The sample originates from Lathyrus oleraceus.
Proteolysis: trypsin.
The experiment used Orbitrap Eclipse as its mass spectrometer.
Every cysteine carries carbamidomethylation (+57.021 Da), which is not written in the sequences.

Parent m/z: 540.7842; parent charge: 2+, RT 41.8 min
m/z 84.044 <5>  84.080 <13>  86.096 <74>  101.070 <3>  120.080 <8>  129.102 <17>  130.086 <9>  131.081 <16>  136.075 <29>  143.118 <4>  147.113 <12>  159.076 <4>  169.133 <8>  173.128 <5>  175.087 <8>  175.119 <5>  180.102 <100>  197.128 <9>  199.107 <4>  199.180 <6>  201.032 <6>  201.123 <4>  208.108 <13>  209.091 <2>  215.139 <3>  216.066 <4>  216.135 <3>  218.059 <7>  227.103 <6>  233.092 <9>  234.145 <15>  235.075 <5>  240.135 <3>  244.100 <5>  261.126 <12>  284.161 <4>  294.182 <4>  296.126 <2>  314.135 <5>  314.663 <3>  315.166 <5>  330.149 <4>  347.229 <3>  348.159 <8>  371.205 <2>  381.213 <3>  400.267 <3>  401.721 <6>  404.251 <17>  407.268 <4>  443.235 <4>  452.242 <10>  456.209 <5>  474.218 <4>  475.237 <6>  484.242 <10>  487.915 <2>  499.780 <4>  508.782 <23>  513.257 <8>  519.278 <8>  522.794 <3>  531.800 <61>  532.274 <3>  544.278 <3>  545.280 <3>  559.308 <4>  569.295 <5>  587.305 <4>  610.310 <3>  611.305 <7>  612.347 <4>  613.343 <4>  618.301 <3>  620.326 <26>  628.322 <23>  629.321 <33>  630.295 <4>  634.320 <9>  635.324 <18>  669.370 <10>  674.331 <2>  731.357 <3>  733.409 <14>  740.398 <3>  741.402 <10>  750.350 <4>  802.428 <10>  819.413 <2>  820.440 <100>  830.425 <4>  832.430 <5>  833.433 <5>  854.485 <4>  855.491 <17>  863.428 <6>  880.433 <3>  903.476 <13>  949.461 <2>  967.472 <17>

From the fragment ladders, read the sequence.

Since the precursor at m/z 540.7842 has charge 2+, its neutral mass is 1079.554 Da.

y series, C-terminal end first, starting from the mass of water plus a proton (19.018):
y1 147.113: +128.095 = K
y2 234.145: +87.032 = S
y3 347.229: +113.084 = L/I
y4 404.251: +57.022 = G
y5 519.278: +115.027 = D
y6 620.326: +101.048 = T
y7 733.409: +113.083 = L/I
y8 820.440: +87.031 = S
y9 967.472: +147.032 = M(+15.99)
From the last y ion to the whole peptide (MH+): 113.09 = L/I

We read the b series from the N-terminus, starting from a proton (1.007):
b2 261.126: +260.119 = a gap consistent with L/I + M(+15.99), or P + Y
b3 348.159: +87.033 = S

For the matched peptide, IM[+15.9949]SLTDGLSK, the calculated mass is 1079.553 Da. Note that the steps do not separate L from I.

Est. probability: 0.99
Interpreted peaks:
y8: 820.440
imm. L/I: 86.096
y6: 620.326
prec-CH4SO^2: 508.782
y1-H2O: 129.102
y4: 404.251
y9: 967.472
y2: 234.145
y7: 733.409
imm. K-NH3: 84.080
y9-CH4SO: 903.476
y1: 147.113
b2: 261.126
y8-H2O: 802.428
y9-CH4SO^2: 452.242
y9^2: 484.242
b2-CH4SO: 197.128
y1-NH3: 130.086
b3: 348.159
y5: 519.278
y8-H2O^2: 401.721
y9-H2O^2: 475.237
b3-H2O: 330.149
b4-H2O: 443.235
b3-CH4SO: 284.161
b5-H2O: 544.278
y2-H2O: 216.135
y3: 347.229
prec-NH3^2: 532.274
y9-H2O: 949.461